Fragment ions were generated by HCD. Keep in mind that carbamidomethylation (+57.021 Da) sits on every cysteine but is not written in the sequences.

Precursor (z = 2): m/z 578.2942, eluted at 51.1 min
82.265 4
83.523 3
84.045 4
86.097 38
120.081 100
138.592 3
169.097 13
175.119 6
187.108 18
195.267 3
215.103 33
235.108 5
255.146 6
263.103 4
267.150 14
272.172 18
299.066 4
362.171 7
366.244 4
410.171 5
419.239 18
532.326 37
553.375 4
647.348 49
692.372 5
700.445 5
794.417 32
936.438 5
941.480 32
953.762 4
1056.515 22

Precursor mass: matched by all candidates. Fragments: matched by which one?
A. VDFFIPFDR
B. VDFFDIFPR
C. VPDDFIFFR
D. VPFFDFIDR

B (VDFFDIFPR).

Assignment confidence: 99%
Assigned peaks: {"120.081": "imm F", "647.348": "y5", "86.097": "imm L/I", "532.326": "y4", "215.103": "b2", "941.480": "y7", "794.417": "y6", "1056.515": "y8", "419.239": "y3", "272.172": "y2", "187.108": "a2", "362.171": "b3", "175.119": "y1", "255.146": "y2-NH3", "235.108": "int DF-CO", "410.171": "int DFF", "263.103": "int DF"}